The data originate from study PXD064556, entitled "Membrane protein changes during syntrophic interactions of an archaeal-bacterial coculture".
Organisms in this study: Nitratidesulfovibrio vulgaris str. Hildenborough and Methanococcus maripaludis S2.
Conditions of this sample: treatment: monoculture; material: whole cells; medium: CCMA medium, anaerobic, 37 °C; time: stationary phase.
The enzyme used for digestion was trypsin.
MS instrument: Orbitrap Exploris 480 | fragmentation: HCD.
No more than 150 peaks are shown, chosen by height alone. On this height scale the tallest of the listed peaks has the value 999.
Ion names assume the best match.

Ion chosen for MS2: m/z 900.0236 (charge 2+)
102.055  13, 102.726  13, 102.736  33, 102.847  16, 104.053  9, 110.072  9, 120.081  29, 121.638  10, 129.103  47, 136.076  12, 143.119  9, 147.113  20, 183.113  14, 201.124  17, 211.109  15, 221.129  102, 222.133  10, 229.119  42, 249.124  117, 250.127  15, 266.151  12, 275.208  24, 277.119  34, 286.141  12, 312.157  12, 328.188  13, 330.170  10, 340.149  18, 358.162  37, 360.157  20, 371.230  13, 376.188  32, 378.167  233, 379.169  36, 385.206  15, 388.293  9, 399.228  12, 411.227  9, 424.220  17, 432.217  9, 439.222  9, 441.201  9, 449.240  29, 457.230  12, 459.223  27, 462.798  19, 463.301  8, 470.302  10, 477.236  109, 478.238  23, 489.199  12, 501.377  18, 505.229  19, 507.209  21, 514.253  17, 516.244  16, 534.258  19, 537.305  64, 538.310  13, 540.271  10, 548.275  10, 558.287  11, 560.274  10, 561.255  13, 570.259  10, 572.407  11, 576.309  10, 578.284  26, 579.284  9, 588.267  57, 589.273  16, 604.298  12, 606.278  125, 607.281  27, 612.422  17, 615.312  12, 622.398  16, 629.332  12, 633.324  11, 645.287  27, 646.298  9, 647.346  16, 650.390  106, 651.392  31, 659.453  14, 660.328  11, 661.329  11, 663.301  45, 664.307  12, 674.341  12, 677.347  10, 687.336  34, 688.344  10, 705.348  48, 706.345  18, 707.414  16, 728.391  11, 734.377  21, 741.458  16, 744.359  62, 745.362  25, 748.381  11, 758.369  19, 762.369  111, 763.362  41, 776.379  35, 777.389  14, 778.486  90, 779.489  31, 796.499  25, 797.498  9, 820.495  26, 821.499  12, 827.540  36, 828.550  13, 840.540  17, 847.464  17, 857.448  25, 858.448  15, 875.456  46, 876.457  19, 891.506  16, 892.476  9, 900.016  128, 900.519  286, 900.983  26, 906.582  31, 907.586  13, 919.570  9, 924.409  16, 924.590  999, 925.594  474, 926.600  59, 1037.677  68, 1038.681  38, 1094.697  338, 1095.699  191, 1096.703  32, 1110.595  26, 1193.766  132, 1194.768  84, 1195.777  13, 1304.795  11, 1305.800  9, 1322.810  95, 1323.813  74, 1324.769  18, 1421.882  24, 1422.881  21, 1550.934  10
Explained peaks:
147.11	y1
275.21	y2
388.29	y3
501.38	y4
659.45	y6
827.54	y8
924.59	y9
462.80	y9++
1037.68	y10
1094.70	y11
1193.77	y12
1322.81	y13
1421.88	y14
249.12	b2
378.17	b3
477.24	b4
606.28	b5
705.35	b6
762.37	b7
875.46	b8
129.10	y1-H2O
906.58	y9-H2O
1304.80	y13-H2O
360.16	b3-H2O
459.22	b4-H2O
588.27	b5-H2O
687.34	b6-H2O
744.36	b7-H2O
857.45	b8-H2O
221.13	a2
449.24	a4
578.28	a5
734.38	a7
847.46	a8
891.51	prec-NH3++
900.02	prec++
201.12	internal-EV-CO
211.11	internal-EV-H2O
229.12	internal-EV
266.15	internal-PPA
277.12	internal-FE
286.14	internal-EVG
328.19	internal-VEV
340.15	internal-EVE-H2O
358.16	internal-EVE
376.19	internal-FEV
424.22	internal-PPASA
457.23	internal-EVEV
505.23	internal-FEVE
537.31	internal-PPASAL
102.06	imm. E
120.08	imm. F
222.13	a2 13C
250.13	b2 13C
379.17	b3 13C
463.30	y9++ 13C
478.24	b4 13C
538.31	internal-PPASAL 13C
579.28	a5 13C
589.27	b5-H2O 13C
607.28	b5 13C
688.34	b6-H2O 13C
706.35	b6 13C
745.36	b7-H2O 13C
828.55	y8 13C
858.45	b8-H2O 13C
876.46	b8 13C
907.59	y9-H2O 13C
925.59	y9 13C
926.60	y9 13C2
1038.68	y10 13C
1095.70	y11 13C
1096.70	y11 13C2
1194.77	y12 13C
1195.78	y12 13C2
1305.80	y13-H2O 13C
1323.81	y13 13C
1422.88	y14 13C
Sequence: TFEVEVGIPPASALIKK
Probability correct: 99%
Could also be: nothing close
PTMs: none
Calculated monoisotopic mass: 1798.0240 Da
Bond coverage: 13 of 16
Protein's organism: Methanococcus maripaludis